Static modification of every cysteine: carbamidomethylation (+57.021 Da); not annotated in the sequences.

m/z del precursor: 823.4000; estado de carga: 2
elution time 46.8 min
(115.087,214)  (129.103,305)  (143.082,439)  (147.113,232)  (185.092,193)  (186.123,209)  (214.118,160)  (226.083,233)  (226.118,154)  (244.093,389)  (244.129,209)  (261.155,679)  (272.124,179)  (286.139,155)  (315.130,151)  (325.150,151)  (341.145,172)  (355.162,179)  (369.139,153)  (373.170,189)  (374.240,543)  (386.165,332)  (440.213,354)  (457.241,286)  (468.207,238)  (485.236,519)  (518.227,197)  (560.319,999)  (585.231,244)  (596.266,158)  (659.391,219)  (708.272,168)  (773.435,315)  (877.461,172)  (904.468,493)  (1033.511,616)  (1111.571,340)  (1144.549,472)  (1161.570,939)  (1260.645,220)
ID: AAENVQEMNVWLNK
Conf.: almost certain
Formula: C71H112N20O23S
Explained intensity: 79%
Neutral mass: 1644.785 Da
Order not fixed by the main ion series: none
Fragment assignments: 115.087 a(2), 129.103 y(1)-H2O, 143.082 b(2), 147.113 y(1), 186.123 internal NV-CO, 214.118 internal NV, 226.083 internal EN-H2O, 244.093 internal EN, 244.129 a(3), 261.155 y(2), 272.124 b(3), 315.130 internal AEN, 369.139 b(4)-NH3, 374.240 y(3), 386.165 b(4), 457.241 a(5), 468.207 b(5)-NH3, 485.236 b(5), 560.319 y(4), 596.266 b(6)-NH3, 659.391 y(5), 773.435 y(6), 904.468 y(7), 1033.511 y(8), 1144.549 y(9)-NH3, 1161.570 y(9), 1260.645 y(10)

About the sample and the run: Material from Homo sapiens was analysed. Precursor fragmentation: HCD.